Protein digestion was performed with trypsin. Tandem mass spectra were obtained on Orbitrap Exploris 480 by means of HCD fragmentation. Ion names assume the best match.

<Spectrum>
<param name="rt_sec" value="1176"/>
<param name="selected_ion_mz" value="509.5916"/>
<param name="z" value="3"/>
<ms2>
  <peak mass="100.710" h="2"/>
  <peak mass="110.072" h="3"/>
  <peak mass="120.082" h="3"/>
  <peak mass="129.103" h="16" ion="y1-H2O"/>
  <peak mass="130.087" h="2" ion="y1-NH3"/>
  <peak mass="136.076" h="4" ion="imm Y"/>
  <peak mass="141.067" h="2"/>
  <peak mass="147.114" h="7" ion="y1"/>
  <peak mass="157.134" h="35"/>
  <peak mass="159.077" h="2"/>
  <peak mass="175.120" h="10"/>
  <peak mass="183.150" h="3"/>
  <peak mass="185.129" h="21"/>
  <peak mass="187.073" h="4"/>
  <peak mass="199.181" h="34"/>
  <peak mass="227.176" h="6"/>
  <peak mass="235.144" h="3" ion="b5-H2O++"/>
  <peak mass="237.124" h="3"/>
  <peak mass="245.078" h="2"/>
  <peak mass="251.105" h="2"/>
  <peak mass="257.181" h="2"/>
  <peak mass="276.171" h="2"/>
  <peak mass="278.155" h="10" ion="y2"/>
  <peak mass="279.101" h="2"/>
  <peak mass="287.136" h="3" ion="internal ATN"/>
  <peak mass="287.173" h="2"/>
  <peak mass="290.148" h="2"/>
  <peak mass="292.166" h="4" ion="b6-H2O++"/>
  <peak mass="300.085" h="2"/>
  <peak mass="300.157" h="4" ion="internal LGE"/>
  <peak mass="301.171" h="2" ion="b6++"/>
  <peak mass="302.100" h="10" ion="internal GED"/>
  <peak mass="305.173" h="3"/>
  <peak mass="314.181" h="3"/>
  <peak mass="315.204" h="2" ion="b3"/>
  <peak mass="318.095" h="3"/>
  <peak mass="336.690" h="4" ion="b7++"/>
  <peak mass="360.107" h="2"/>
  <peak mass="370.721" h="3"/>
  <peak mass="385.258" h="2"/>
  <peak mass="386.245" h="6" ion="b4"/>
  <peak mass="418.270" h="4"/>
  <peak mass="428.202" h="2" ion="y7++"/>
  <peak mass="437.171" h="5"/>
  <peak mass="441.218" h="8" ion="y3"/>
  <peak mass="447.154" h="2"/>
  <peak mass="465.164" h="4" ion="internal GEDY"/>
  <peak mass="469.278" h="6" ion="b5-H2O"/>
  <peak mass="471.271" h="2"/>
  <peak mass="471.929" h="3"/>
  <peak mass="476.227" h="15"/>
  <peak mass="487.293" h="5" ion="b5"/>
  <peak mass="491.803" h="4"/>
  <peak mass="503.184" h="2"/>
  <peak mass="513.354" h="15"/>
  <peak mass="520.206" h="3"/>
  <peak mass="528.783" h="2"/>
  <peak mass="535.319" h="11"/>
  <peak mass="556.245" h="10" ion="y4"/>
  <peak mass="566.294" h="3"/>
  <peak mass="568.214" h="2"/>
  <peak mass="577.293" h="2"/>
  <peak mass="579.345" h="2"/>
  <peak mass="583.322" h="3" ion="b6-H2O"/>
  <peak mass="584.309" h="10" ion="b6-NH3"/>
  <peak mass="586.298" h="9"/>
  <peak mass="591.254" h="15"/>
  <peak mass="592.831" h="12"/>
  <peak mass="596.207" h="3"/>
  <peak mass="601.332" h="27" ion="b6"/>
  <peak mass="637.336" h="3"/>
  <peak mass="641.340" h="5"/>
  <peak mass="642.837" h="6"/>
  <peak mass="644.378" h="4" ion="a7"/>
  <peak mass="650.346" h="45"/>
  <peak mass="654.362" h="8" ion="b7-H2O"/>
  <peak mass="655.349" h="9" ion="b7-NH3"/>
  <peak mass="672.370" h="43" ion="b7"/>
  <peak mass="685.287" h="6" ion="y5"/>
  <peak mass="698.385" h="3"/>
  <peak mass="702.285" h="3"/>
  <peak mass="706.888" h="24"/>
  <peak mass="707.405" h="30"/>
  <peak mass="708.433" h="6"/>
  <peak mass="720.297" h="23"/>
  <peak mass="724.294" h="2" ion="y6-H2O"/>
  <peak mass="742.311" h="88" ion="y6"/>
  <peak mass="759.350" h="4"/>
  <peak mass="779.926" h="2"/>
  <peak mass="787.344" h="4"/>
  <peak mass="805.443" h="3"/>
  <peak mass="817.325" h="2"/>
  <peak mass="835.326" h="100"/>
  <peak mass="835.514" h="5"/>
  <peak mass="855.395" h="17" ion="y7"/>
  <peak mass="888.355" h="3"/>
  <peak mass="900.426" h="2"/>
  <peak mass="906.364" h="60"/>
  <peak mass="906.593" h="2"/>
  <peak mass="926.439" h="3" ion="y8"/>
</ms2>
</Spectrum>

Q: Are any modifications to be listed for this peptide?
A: No, none.

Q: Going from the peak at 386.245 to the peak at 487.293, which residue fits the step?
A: The match is threonine (T): gap 101.048, residue mass 101.048.

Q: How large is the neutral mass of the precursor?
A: In daltons, 1525.753, from (m/z − 1.00728) × 3.

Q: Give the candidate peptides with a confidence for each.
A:
1) KSVATNALGEDYMK (high, 99%)

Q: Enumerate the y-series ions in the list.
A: y1, y2, y3, y4, y5, y6, y7 and y8.